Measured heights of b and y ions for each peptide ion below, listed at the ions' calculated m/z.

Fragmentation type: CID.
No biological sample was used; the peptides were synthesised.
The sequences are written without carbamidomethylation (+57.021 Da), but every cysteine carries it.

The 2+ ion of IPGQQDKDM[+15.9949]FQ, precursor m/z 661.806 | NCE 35
605.264 100 [y10^2] | 515.237 53 [b9^2] | 588.771 41 [b10^2] | 639.310 34 [b6] | 882.432 22 [b8] | 556.207 19 [y4] | 556.737 19 [y9^2] | 767.405 18 [b7] | 1112.468 16 [y9] | 1176.535 16 [b10] |
294.145 16 [y2] | 524.283 12 [b5] | 1029.467 12 [b9] | 441.180 11 [y3] | 684.302 9 [y5] | 927.388 8 [y7] | 799.329 7 [y6] | 396.224 5 [b4] | 384.206 3 [b7^2] | 1209.521 3 [y10] |
528.227 3 [y8^2] | 268.166 1 [b3] | 1055.446 1 [y8] | 400.168 1 [y6^2] | 211.144 1 [b2] | 464.197 1 [y7^2]

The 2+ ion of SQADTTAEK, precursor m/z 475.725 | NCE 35
735.352 100 [y7] | 216.098 33 [b2] | 664.315 19 [y6] | 287.135 7 [b3] | 549.288 5 [y5] | 432.209 4 [y8^2] | 448.240 4 [y4] | 402.162 3 [b4] | 804.337 2 [b8] | 276.155 2 [y2] |
347.193 1 [y3] | 147.113 1 [y1] | 675.294 1 [b7] | 604.257 1 [b6] | 503.210 1 [b5] | 368.180 1 [y7^2] | 275.148 1 [y5^2] | 863.411 1 [y8]

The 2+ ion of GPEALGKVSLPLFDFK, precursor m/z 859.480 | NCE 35
766.413 100 [y6] | 1065.598 89 [y9] | 1250.714 87 [y11] | 966.529 84 [y8] | 952.546 72 [b10] | 1424.778 55 [b14] | 752.430 44 [b8] | 717.921 26 [y13^2] | 879.497 25 [y7] | 1193.693 22 [y10] |
839.462 20 [b9] | 294.181 19 [y2] | 653.362 17 [b7] | 1309.751 16 [b13] | 468.245 16 [b5] | 1363.798 16 [y12] | 1162.683 13 [b12] | 556.277 11 [y4] | 525.267 10 [b6] | 525.303 10 [b11^2] |
409.208 10 [y3] | 1571.847 6 [b15] | 355.161 6 [b4] | 782.443 6 [y14^2] | 669.361 6 [y5] | 830.969 5 [y15^2] | 1434.836 4 [y13] | 682.403 4 [y12^2] | 712.893 4 [b14^2] | 284.124 3 [b3] |
786.427 3 [b15^2] | 625.861 2 [y11^2] | 1563.878 2 [y14] | 1049.599 2 [b11] | 655.379 1 [b13^2] | 597.350 1 [y10^2] | 581.845 1 [b12^2] | 533.303 1 [y9^2] | 483.768 1 [y8^2]

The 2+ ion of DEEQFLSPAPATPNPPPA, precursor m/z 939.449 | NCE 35
762.330 100 [b6] | 849.362 81 [b7] | 1017.452 39 [b9] | 1029.536 22 [y11] | 1497.686 20 [b14] | 1116.568 18 [y12] | 381.213 17 [y4] | 649.246 11 [b5] | 861.446 11 [y9] | 502.178 11 [b4] |
764.394 8 [y8] | 592.309 5 [y6] | 1229.652 4 [y13] | 374.119 4 [b3] | 1376.721 4 [y14] | 693.357 4 [y7] | 284.160 3 [y3] | 495.256 2 [y5] | 1383.643 2 [b13] | 1594.738 1 [b15] |
1185.542 1 [b11] | 1762.865 1 [y17] | 1286.590 1 [b12]

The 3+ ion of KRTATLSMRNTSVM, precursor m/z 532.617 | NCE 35
723.896 100 [b13^2] | 674.362 13 [b12^2] | 523.300 6 [b9^2] | 630.846 4 [b11^2] | 249.127 3 [y2] | 734.374 2 [y13^2] | 671.420 2 [b6] | 707.350 2 [y6] | 656.323 1 [y12^2] | 336.159 1 [y3] |
336.214 1 [b6^2] | 379.730 1 [b7^2] | 445.250 1 [b8^2] | 580.322 1 [b10^2] | 925.423 1 [y8] | 463.215 1 [y8^2] | 457.288 1 [b4] | 150.058 1 [y1] | 838.391 1 [y7] | 558.336 1 [b5] |
419.699 1 [y7^2] | 437.206 1 [y4] | 570.281 1 [y10^2] | 551.249 1 [y5] | 758.452 1 [b7] | 285.203 1 [b2] | 386.251 1 [b3] | 354.179 1 [y6^2] | 889.492 1 [b8] | 229.148 1 [b4^2] |
1038.507 1 [y9] | 193.629 1 [b3^2] | 1139.555 1 [y10] | 1347.716 1 [b12] | 1045.594 1 [b9]

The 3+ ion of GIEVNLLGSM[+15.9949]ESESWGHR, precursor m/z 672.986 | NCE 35
923.923 100 [y16^2] | 639.762 74 [y11^2] | 809.868 59 [y14^2] | 696.304 58 [y12^2] | 859.402 51 [y15^2] | 611.251 19 [y10^2] | 752.846 18 [y13^2] | 626.351 11 [b6] | 739.435 8 [b7] | 300.155 7 [b3] |
399.224 5 [b4] | 642.311 4 [y5] | 796.456 2 [b8] | 513.267 2 [b5] | 567.735 2 [y9^2] | 369.199 1 [y3] | 883.488 1 [b9] | 494.218 1 [y8^2] | 858.385 1 [y7] | 771.353 1 [y6] |
555.279 1 [y4] | 312.178 1 [y2] | 987.428 1 [y8] | 1030.524 1 [b10] | 921.920 1 [b17^2] | 386.180 1 [y6^2] | 1134.463 1 [y9] | 429.696 1 [y7^2] | 278.143 1 [y4^2] | 1159.566 1 [b11] |
1246.598 1 [b12] | 1462.673 1 [b14] | 1375.641 1 [b13] | 980.465 1 [y17^2] | 1278.517 1 [y11]

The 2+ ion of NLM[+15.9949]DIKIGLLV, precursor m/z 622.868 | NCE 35
564.328 100 [b10^2] | 603.281 69 [b5] | 642.455 54 [y6] | 1017.601 49 [y9] | 1014.565 45 [b9] | 565.846 29 [y10^2] | 870.566 26 [y8] | 509.304 26 [y9^2] | 231.170 22 [y2] | 514.360 21 [y5] |
844.460 17 [b7] | 228.134 17 [b2] | 375.170 16 [b3] | 490.197 13 [b4] | 507.786 12 [b9^2] | 755.539 11 [y7] | 1127.649 9 [b10] | 451.244 5 [b8^2] | 401.276 5 [y4] | 731.376 4 [b6] |
435.787 3 [y8^2] | 901.481 3 [b8] | 378.273 2 [y7^2] | 366.191 1 [b6^2] | 344.254 1 [y3] | 1130.685 1 [y10]

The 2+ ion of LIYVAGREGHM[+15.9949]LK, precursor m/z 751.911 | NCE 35
638.827 100 [y11^2] | 622.316 100 [b11^2] | 1096.590 46 [b10] | 730.355 42 [y6] | 1014.515 38 [y9] | 678.858 35 [b12^2] | 943.478 33 [y8] | 407.232 33 [y3] | 548.799 32 [b10^2] | 601.313 30 [y5] |
557.295 27 [y10^2] | 902.509 27 [b8] | 959.531 23 [b9] | 1276.647 22 [y11] | 695.369 21 [y12^2] | 489.307 20 [b4] | 390.239 19 [b3] | 507.761 17 [y9^2] | 560.344 16 [b5] | 227.175 13 [b2] |
773.467 12 [b7] | 1243.625 9 [b11] | 1113.583 9 [y10] | 387.237 9 [b7^2] | 544.291 9 [y4] | 1356.709 8 [b12] | 617.366 8 [b6] | 480.269 7 [b9^2] | 886.456 7 [y7] | 451.758 5 [b8^2] |
472.243 5 [y8^2] | 260.197 1 [y2] | 1389.731 1 [y12]